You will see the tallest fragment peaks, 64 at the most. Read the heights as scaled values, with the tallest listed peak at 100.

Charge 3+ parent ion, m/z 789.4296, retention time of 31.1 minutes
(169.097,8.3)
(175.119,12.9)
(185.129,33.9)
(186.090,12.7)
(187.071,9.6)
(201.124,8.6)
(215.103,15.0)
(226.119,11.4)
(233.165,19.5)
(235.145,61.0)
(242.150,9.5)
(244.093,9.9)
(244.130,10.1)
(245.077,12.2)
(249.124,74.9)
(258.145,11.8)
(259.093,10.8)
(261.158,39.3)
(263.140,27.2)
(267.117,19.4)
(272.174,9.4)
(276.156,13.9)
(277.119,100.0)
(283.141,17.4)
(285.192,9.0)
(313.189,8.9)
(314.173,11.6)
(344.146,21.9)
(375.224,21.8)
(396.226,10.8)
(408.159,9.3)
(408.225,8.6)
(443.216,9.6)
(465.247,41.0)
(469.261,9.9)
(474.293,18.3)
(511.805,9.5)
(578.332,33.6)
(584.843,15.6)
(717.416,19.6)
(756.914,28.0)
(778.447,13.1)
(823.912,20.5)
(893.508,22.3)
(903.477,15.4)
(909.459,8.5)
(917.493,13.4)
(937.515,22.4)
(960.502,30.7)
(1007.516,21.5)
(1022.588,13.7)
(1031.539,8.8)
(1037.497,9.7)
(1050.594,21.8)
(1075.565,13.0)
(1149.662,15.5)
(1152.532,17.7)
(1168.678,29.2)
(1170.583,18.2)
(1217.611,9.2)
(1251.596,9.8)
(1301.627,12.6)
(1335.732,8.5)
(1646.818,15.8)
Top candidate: ALEEPIRQIVAN(deam)AGGEGSVVVEK
Est. probability: 0.95
Alternative assignments: none
PTMs: deamidation on N12
Molecular formula: C102H172N28O36
Calculated monoisotopic mass: 2365.2489 Da
Precursor error: +7.6 ppm
Share of listed intensity explained: 27%
Species: Nitrospira moscoviensis
Neutral mass: 2365.267 Da
Stretches of unproven order: A1-L2, P5-Q8, A11-N12, G15-E16, G17-V19, E22-K23
Fragment assignments:
- b2, 185.129
- internal GSV-H2O, 226.119
- internal N(deam)AG, 244.093
- internal GSV, 244.130
- y2-H2O, 258.145
- y2, 276.156
- b3, 314.173
- y3, 375.224
- b7-H2O^2, 396.226
- b4, 443.216
- b8^2, 469.261
- y4, 474.293
- y7, 717.416
- y9, 903.477
- b8, 937.515
- y10, 960.502
- y11, 1031.539
- b9, 1050.594
- b10, 1149.662
- y13, 1217.611
- b12, 1335.732

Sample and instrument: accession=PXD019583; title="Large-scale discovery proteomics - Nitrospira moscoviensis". The sample was obtained from Nitrospira moscoviensis. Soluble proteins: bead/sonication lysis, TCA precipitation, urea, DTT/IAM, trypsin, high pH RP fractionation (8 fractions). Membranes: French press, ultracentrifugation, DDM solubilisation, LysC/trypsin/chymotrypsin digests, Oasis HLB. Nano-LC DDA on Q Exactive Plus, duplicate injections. Experimental condition: strain: M-1; genome: NZ_CP011801.1; material: cells; medium: NOB mineral salts medium with nitrite; setting: membrane bioreactor, steady state; extract: membrane protein fraction (DDM solubilised). Protein digestion was performed with trypsin.